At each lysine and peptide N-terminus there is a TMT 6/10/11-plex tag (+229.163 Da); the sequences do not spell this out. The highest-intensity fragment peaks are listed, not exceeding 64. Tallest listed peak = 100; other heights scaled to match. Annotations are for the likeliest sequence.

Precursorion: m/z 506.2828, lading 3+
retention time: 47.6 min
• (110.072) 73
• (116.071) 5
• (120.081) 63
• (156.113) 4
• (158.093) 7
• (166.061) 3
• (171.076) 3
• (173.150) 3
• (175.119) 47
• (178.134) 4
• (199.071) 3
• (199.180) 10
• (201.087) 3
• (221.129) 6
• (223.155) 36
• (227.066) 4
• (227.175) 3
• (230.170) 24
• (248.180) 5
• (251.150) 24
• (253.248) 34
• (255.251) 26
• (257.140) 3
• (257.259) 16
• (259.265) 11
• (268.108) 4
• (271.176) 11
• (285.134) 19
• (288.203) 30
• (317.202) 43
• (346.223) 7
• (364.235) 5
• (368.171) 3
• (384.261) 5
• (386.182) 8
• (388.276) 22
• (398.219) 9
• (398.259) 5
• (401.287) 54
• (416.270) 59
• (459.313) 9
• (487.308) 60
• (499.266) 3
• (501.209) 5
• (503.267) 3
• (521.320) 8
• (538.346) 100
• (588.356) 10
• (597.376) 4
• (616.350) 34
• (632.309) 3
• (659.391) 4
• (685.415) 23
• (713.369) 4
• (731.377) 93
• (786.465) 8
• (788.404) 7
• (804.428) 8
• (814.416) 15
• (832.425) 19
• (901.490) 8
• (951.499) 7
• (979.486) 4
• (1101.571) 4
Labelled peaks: 110.072 is imm(H), 120.081 is imm(F), 158.093 is y1-17, 175.119 is y1, 199.180 is int(II-28), 201.087 is int(AE), 223.155 is int(HI-28), 227.175 is int(II), 230.170 is whole tag, 251.150 is int(HI), 257.140 is int(FH-28), 271.176 is y2-17, 285.134 is int(FH), 288.203 is y2, 317.202 is b1, 364.235 is int(HII), 368.171 is int(TFH-18), 384.261 is y3-17, 386.182 is int(TFH), 388.276 is a2, 398.219 is int(FHI), 398.259 is b2-18, 401.287 is y3, 416.270 is b2, 459.313 is a3, 487.308 is b3, 499.266 is int(TFHI), 501.209 is int(DTFH), 521.320 is y4-17, 538.346 is y4, 588.356 is a4, 616.350 is b4, 685.415 is y5, 713.369 is b5-18, 731.377 is b5, 786.465 is y6, 804.428 is a6, 814.416 is b6-18, 832.425 is b6, 901.490 is y7, 951.499 is a7, 979.486 is b7, 1101.571 is y9
Peptide: SVAEDTFHIIR (99%)
PTMs: only the fixed ones | Molecular formula: C65[13C]4H110N17[15N]O20 | Theoretical neutral mass: 1515.8248 Da | Precursor error: +1.1 ppm | Share of listed intensity explained: 86% | Backbone bonds with an ion: 10 of 10 | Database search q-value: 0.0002 | Neutral mass: 1515.827 Da | Residues the ladder does not order: none

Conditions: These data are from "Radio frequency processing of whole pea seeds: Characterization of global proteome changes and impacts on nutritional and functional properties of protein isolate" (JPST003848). Species of origin: Lathyrus oleraceus subsp. oleraceus. Digestion enzyme: trypsin. The mass spectrometer was Q Exactive.